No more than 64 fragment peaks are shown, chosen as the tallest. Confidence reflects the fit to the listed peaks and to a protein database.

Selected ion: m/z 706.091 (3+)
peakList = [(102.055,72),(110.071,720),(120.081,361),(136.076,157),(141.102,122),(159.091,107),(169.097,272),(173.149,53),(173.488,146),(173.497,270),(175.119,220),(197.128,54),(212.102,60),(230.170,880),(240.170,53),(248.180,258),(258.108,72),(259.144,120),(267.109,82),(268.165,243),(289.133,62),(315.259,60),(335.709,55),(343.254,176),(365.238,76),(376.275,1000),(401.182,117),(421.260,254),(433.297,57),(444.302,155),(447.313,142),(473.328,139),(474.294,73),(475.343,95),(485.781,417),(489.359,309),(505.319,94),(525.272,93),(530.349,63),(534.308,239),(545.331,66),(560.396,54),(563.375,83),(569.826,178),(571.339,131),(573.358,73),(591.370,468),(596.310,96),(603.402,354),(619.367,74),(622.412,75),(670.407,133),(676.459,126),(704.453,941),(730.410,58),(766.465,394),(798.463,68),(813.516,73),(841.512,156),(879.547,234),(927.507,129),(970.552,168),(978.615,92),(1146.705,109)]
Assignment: [TMT6plex]-LTFLHEPAVLYNLK[TMT6plex]
Chance of being right: 99%
Also possible: none
Mods: a TMT 6/10/11-plex tag on the N-terminus and a TMT 6/10/11-plex tag on K14
Chemical formula: C96[13C]8H164N20[15N]2O24
Share of listed intensity explained: 73%
Backbone bonds with an ion: 13 of 13
Observed mass: 2115.251 Da
Order taken from the database: none
Peak annotations:
ion	m/z
Imm-E	102.06
Imm-H	110.07
Imm-F	120.08
Imm-Y	136.08
internal-PA-CO	141.10
internal-PA	169.10
intact tag	230.17
internal-HE	267.11
internal-PAV	268.17
a1+	315.26
b1+	343.25
y1+	376.28
b5++	421.26
b2+	444.30
b6++	485.78
y2+	489.36
b7++	534.31
a3+	563.38
b8++	569.83
b3-H2O+	573.36
b3+	591.37
y3+	603.40
a4+	676.46
b4+	704.45
y4+	766.47
a5+	813.52
b5+	841.51
y5+	879.55
b6+	970.55
y6+	978.62
y8+	1146.71

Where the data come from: The sample material stems from Sus scrofa domesticus. Enzyme used for proteolysis: trypsin. Instrument: Orbitrap Fusion (fragmentation by HCD).